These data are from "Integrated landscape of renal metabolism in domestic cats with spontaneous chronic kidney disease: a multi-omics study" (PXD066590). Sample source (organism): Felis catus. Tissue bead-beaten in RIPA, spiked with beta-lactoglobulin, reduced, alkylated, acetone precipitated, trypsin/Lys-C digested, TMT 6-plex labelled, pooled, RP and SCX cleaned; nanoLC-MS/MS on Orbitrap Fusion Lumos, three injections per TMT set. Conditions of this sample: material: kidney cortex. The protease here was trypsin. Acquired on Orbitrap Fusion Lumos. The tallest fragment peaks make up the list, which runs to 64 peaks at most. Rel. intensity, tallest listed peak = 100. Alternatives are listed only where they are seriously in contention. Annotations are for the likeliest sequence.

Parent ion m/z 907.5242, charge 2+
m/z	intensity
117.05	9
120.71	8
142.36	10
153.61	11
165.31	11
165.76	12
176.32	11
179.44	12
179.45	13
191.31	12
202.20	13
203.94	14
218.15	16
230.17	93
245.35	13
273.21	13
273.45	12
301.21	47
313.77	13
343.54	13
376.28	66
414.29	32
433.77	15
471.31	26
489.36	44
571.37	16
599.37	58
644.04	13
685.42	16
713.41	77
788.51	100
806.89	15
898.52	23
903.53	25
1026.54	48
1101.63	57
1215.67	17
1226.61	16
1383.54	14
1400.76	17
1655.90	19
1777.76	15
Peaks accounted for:
m/z 1101.63: y7
m/z 1215.67: y8
m/z 1400.76: y10
m/z 301.21: b1
m/z 414.29: b2
m/z 471.31: b3
m/z 599.37: b4
m/z 713.41: b5
m/z 273.21: a1
m/z 571.37: a4
m/z 685.42: a5
m/z 898.52: precursor-H2O++
m/z 230.17: intact tag
Plausible peptides:
* (tmt)-ALGQNK(tmt)SHTPFR, 0.90
PTMs: a TMT 6/10/11-plex tag on the N-terminus and a TMT 6/10/11-plex tag on K6 | Monoisotopic mass: 1813.0364 Da | Share of listed intensity explained: 45% | Backbone bonds with an ion: 5 of 11 | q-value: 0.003 | Source protein: Kinesin-like protein (KIF2B, A0ABI7ZVY8) | Location: 483-494 | Protein's organism: Felis catus | Order not fixed by the main ion series: K6-R12